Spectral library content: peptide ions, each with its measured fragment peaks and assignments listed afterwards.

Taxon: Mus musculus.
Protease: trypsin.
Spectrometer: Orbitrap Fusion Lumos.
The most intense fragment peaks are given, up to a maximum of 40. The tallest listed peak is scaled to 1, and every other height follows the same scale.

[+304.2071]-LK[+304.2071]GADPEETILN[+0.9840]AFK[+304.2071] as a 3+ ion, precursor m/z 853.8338
2496.519  0.35
2401.366  0.13
2336.386  0.08
1892.071  0.04
1688.896  0.05
1663.971  0.19
1642.920  0.05
1549.869  0.25 <b(9)>
1531.856  0.14 <b(9)-H2O>
1521.869  0.04 <a(9)>
1505.854  0.04
1466.807  0.08 <y(10)>
1448.817  0.14 <b(8)>
1319.780  0.08 <b(7)>
1200.694  0.04
1093.682  1.00 <b(5)>
1010.598  0.04
933.546  0.06
897.532  0.24 <y(5)>
889.016  0.07
833.262  0.04
831.977  0.08 <b(10)^2>
802.497  0.05
784.450  0.42 <y(4)>
710.916  0.04
689.412  0.05
669.423  0.39 <y(3)>
598.386  0.22 <y(2)>
590.343  0.04
564.402  0.07
489.832  0.05 <b(4)^2>
451.318  0.31 <y(1)>
418.297  0.07 <b(1)>
404.281  0.09
388.287  0.05
376.286  0.05
305.213  0.16 <intact tag>
232.176  0.04
230.169  0.17
175.118  0.05
Confidence: confident, 99%

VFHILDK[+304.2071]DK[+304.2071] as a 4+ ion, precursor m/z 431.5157
1339.840  0.10 <y(6)>
1321.829  0.08 <y(6)-H2O>
1226.757  0.15 <y(5)>
1113.673  0.13 <y(4)>
1095.662  0.17 <y(4)-H2O>
998.647  0.15 <y(3)>
889.528  0.08
776.445  0.10 <LDK[+304.2071]D internal>
725.396  0.05 <b(6)>
663.361  0.08 <DK[+304.2071]D internal>
626.328  0.16
582.375  0.12
576.330  0.08
566.346  0.43 <y(2)>
501.292  0.13
497.286  0.12 <b(4)>
479.260  0.09 <HILD internal>
469.291  0.06 <a(4)>
461.304  0.07
459.332  0.15
451.319  0.69 <y(1)>
423.229  0.07
398.218  0.37 <FHI internal>
388.287  0.60
384.202  0.87 <b(3)>
366.192  0.11 <b(3)-H2O>
346.223  0.05
323.224  0.06
305.214  1.00 <intact tag>
304.211  0.05
288.203  0.05
285.134  0.90 <FH internal>
268.108  0.21
257.139  0.19 <FH-CO internal>
223.155  0.22
219.149  0.05 <a(2)>
166.061  0.11
136.076  0.05
120.081  0.14 <imm. F>
110.071  0.53 <imm. H>
Confidence: confident, 99%